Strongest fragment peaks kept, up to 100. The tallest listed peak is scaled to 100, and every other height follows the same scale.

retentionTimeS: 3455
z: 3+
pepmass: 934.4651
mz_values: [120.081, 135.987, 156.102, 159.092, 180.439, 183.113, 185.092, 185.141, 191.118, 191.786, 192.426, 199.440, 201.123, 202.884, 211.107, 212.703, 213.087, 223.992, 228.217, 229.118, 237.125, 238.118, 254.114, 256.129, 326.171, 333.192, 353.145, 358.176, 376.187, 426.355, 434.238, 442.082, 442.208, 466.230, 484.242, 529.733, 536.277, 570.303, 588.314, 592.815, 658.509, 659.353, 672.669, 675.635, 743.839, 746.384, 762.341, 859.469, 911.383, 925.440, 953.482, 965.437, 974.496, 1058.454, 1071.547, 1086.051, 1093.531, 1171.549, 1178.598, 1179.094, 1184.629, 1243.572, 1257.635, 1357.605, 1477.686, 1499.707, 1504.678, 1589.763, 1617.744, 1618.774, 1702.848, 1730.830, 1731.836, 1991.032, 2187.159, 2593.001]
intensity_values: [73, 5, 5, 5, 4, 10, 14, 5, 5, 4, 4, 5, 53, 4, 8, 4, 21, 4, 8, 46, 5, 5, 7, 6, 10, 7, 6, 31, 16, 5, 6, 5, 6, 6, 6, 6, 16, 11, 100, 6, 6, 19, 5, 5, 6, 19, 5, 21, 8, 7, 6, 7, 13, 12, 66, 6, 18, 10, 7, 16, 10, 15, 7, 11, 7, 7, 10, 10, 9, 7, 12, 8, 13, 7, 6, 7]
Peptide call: EVFAPSSIFQDNFLIPDISAPGTWK and a sodium ion in place of a proton (+21.982 Da), position not fixed by the fragments
Chance of being right: 90%
Interpreted peaks:
| m/z | ion |
|---|---|
| 333.19 | y2 |
| 434.24 | y3 |
| 588.31 | y5 |
| 659.35 | y6 |
| 746.38 | y7 |
| 859.47 | y8 |
| 974.50 | y9 |
| 1071.55 | y10 |
| 536.28 | y10++ |
| 1184.63 | y11 |
| 592.82 | y11++ |
| 1086.05 | y19++ |
| 229.12 | b2 |
| 376.19 | b3 |
| 1243.57 | b11 |
| 1357.61 | b12 |
| 1504.68 | b13 |
| 1617.74 | b14 |
| 1730.83 | b15 |
| 570.30 | y5-H2O |
| 211.11 | b2-H2O |
| 358.18 | b3-H2O |
| 201.12 | a2 |
| 1589.76 | a14 |
| 1702.85 | a15 |
| 185.09 | int PS |
| 213.09 | int PD |
| 238.12 | int APS-H2O |
| 256.13 | int APS |
| 326.17 | int IPD |
| 442.21 | int PGTW |
| 484.24 | int PDISA |
| 120.08 | imm F |
| 159.09 | imm W |
| 1731.84 | b15 isotope |

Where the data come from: Protease for the digest: trypsin. Recorded on Q Exactive.